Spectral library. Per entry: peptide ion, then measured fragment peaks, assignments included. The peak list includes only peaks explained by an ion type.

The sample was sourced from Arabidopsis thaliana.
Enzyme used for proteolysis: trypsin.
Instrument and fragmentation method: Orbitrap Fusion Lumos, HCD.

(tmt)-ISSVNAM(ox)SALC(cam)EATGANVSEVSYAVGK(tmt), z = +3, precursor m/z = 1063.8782
136.076 50 imm. Y
230.170 400 intact tag
290.081 167 C(cam)E internal
343.255 123 b1
361.118 146 C(cam)EA internal
376.276 277 y1
433.298 999 y2
517.318 114 b3
532.366 505 y3
588.393 52 a4
603.404 494 y4
616.387 238 b4
702.437 51 a5
730.431 347 b5
766.467 269 y5
801.468 548 b6
853.499 695 y6
884.505 123 b7-CH4SO
948.504 301 b7
952.568 353 y7
971.536 103 b8-CH4SO
1035.536 193 b8
1042.572 151 b9-CH4SO
1078.574 62 a9
1081.610 144 y8
1088.564 59 b9-H2O
1106.574 478 b9
1155.658 144 b10-CH4SO
1168.642 620 y9
1219.657 540 b10
1267.711 141 y10
1315.690 72 b11-CH4SO
1379.684 98 b11
1381.751 132 y11
1444.732 67 b12-CH4SO
1508.731 120 b12
1515.767 82 b13-CH4SO
1579.770 65 b13
1610.863 59 y14
Posterior probability: 0.99

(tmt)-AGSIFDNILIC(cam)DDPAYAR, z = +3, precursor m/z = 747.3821
120.081 138 imm. F
133.043 21 imm. C(cam)
136.075 16 imm. Y
175.119 77 y1
199.180 47 IL-CO internal
227.175 19 IL internal
230.077 59 DN internal
230.170 46 intact tag
235.107 17 AY internal
246.156 50 y2
263.102 73 FD internal
276.065 22 C(cam)D internal
301.207 17 b1
332.160 20 PAY internal
377.146 55 FDN internal
391.092 50 C(cam)DD internal
403.197 20 PAYA internal
409.220 25 y3
445.261 78 b3
484.202 22 y8++
530.351 56 a4
540.335 28 b4-H2O
558.345 369 b4
560.283 44 y5-NH3
577.310 999 y5
692.337 122 y6
705.414 163 b5
807.363 95 y7
820.440 433 b6
906.489 41 a7
916.468 19 b7-H2O
917.462 30 b7-NH3
934.484 856 b7
967.393 337 y8
1019.572 54 a8
1030.542 20 b8-NH3
1047.567 186 b8
1080.478 277 y9
1160.651 91 b9
1193.561 186 y10
Posterior probability: 0.99

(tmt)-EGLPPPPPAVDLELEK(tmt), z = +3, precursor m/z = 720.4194
230.170 909 intact tag
376.276 478 y1
505.319 459 y2
529.319 999 b3
618.403 274 y3
626.372 115 b4
747.446 187 y4
860.531 103 y5
917.523 101 b7
975.554 134 y6
1339.767 132 y10
Posterior probability: 0.99